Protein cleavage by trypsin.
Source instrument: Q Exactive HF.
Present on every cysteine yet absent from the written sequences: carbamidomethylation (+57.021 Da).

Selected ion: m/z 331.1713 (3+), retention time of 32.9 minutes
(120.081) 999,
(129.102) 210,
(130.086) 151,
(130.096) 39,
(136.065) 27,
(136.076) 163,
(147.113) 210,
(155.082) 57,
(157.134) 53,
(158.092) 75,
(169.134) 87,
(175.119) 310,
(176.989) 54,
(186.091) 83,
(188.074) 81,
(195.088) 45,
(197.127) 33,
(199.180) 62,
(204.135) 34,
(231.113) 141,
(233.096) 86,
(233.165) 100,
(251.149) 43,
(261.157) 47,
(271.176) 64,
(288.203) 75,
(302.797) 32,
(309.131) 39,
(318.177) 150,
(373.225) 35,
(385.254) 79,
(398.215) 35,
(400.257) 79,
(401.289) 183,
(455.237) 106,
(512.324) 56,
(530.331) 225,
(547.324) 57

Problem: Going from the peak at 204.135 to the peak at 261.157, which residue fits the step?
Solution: Delta = 57.022; match: glycine (G) (residue mass 57.021).

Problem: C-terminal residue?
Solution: K = lysine.

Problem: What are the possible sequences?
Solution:
- EFFIHGGGK, 0.99

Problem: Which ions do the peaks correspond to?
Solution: {"y1": 147.113, "y2": 204.135, "y3": 261.157, "y4": 318.177, "y5": 455.237, "y1-H2O": 129.102, "y1-NH3": 130.086, "HGGG internal": 309.131, "imm F": 120.081}

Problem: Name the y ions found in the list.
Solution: y1, y2, y3, y4 and y5.

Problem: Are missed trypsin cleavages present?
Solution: Zero.

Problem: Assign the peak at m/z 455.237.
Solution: mz=455.237; ion=y5; description=the last 5 residues (HGGGK), charge 1+

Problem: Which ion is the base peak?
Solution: Assignment for m/z 120.081: imm F, i.e. the immonium ion of phenylalanine.